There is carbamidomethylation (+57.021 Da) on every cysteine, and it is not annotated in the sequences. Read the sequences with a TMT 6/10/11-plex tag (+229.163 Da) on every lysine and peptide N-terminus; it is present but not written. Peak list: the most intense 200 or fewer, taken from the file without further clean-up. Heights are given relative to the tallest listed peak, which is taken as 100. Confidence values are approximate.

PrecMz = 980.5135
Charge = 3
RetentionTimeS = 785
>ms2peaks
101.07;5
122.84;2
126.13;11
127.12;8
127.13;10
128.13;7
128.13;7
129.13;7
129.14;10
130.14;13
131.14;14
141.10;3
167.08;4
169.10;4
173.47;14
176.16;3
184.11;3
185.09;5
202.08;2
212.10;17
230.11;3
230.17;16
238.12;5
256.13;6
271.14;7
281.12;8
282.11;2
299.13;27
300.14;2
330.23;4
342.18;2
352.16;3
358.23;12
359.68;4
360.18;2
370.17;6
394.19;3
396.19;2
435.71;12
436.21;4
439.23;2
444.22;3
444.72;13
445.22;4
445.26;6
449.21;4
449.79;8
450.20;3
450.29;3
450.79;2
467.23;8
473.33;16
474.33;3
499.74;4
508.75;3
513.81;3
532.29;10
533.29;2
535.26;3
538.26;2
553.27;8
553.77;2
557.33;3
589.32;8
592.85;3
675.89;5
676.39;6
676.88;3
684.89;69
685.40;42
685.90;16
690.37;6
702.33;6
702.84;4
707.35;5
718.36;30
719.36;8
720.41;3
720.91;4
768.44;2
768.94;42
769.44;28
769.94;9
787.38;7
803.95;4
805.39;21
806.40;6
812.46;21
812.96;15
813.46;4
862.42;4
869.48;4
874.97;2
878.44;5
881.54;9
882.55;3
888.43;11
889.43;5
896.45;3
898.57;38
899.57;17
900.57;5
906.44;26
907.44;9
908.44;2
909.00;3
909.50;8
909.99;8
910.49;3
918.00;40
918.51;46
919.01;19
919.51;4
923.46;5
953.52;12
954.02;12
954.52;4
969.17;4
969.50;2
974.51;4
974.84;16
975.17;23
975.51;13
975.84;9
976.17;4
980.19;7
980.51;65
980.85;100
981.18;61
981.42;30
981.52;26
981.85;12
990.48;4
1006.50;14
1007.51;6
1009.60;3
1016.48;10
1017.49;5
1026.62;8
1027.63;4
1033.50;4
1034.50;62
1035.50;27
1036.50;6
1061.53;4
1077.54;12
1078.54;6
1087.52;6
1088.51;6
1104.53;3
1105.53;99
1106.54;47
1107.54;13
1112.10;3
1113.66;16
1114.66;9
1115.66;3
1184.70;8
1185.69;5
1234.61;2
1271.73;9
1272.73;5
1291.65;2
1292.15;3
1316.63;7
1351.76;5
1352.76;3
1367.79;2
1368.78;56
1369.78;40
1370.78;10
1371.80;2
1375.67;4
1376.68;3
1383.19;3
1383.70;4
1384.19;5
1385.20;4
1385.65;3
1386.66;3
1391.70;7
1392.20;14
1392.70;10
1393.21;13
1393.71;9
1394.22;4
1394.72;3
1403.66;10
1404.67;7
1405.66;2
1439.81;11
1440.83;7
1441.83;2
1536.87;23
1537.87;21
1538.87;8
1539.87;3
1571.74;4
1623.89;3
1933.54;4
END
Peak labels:
473.33,y2 +PK
898.57,y6
449.79,y6++
1026.62,y7 +Q
513.81,y7++
1113.66,y8 +S
557.33,y8++
1184.70,y9 +A
592.85,y9++
1271.73,y10 +S
1368.78,y11 +P
684.89,y11++
1439.81,y12 +A
720.41,y12++
1536.87,y13 +P
768.94,y13++
1623.89,y14 +S
812.46,y14++
869.48,y15++ +N
918.00,y16++ +P
953.52,y17++ +A
1291.65,y24++
358.23,b1 +Q
445.26,b2 +S
532.29,b3 +S
589.32,b4 +G
718.36,b5 +E
805.39,b6 +S
906.44,b7 +T
1034.50,b8 +Q
1105.53,b9 +A
1316.63,b11 +PN
1403.66,b12 +S
1571.74,b14 +PA
881.54,y6-NH3
1009.60,y7-NH3
1351.76,y11-NH3
675.89,y11-H2O++
676.39,y11-NH3++
803.95,y14-NH3++
909.00,y16-H2O++
909.50,y16-NH3++
787.38,b6-H2O
888.43,b7-H2O
1016.48,b8-H2O
1087.52,b9-H2O
1088.51,b9-NH3
1385.65,b12-H2O
330.23,a1
878.44,a7
1006.50,a8
1077.54,a9
1375.67,a12
974.51,prec-H2O+++
974.84,prec-NH3+++
980.51,prec+++
141.10,AP-CO internal
167.08,SP-H2O internal
169.10,AP internal
184.11,PN-CO internal
185.09,SP internal
202.08,NS internal
212.10,PN internal
230.11,TQ internal
238.12,SPA-H2O internal
256.13,SPA internal
281.12,PNS-H2O internal
299.13,PNS internal
370.17,APNS internal
396.19,PNSP internal
467.23,PNSPA internal
101.07,immonium Q
230.17,intact tag
126.13,reporter
127.12,reporter
127.13,reporter
128.13,reporter
128.13,reporter
129.13,reporter
129.14,reporter
130.14,reporter
131.14,reporter
300.14,PNS internal isotope
450.29,y6++ isotope
450.79,y6++ 2nd isotope
474.33,y2 isotope
533.29,b3 isotope
676.88,y11-NH3++ isotope
685.40,y11++ isotope
685.90,y11++ 2nd isotope
719.36,b5 isotope
720.91,y12++ isotope
769.44,y13++ isotope
769.94,y13++ 2nd isotope
806.40,b6 isotope
812.96,y14++ isotope
813.46,y14++ 2nd isotope
882.55,y6-NH3 isotope
889.43,b7-H2O isotope
899.57,y6 isotope
900.57,y6 2nd isotope
907.44,b7 isotope
908.44,b7 2nd isotope
909.99,y16-NH3++ isotope
910.49,y16-NH3++ 2nd isotope
918.51,y16++ isotope
919.01,y16++ 2nd isotope
919.51,y16++ 3rd isotope
954.02,y17++ isotope
954.52,y17++ 2nd isotope
975.17,prec-NH3+++ isotope
975.51,prec-NH3+++ 2nd isotope
975.84,prec-NH3+++ 3rd isotope
980.85,prec+++ isotope
981.18,prec+++ 2nd isotope
981.52,prec+++ 3rd isotope
1007.51,a8 isotope
1017.49,b8-H2O isotope
1027.63,y7 isotope
1035.50,b8 isotope
1036.50,b8 2nd isotope
1078.54,a9 isotope
1106.54,b9 isotope
1107.54,b9 2nd isotope
1114.66,y8 isotope
1115.66,y8 2nd isotope
1185.69,y9 isotope
1272.73,y10 isotope
1292.15,y24++ isotope
1352.76,y11-NH3 isotope
1369.78,y11 isotope
1370.78,y11 2nd isotope
1371.80,y11 3rd isotope
1376.68,a12 isotope
1386.66,b12-H2O isotope
1404.67,b12 isotope
1405.66,b12 2nd isotope
1440.83,y12 isotope
1441.83,y12 2nd isotope
1537.87,y13 isotope
1538.87,y13 2nd isotope
1539.87,y13 3rd isotope
Peptide call: QSSGESTQAPNSPAPSASQPATRPK, 99%
PTMs: only the fixed ones
Formula: C117[13C]8H205N35[15N]2O44
Mass error: +1.2 ppm
Intensity explained: 86%
Bond coverage: 20 of 24
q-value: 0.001
Protein match: Translation initiation factor 4B-like protein (CTHT_0026950, G0S6U9)
Position in protein: 284-308
Neutral mass: 2938.519 Da

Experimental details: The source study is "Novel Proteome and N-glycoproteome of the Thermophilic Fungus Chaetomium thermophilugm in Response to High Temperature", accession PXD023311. The biological source of the sample is Thermochaetoides thermophila. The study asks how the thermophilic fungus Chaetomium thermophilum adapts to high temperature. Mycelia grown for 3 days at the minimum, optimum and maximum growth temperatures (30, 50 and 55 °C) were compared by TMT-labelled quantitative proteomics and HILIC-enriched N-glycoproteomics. Experimental condition: strain: CGMCC 3.17990; material: mycelium; medium: CCM medium; time: 3 days growth; temperature: 30, 50 and 55 °C mixed in one TMT set; fraction: 4. Enzyme used for proteolysis: trypsin. Acquisition: HCD on Q Exactive Plus.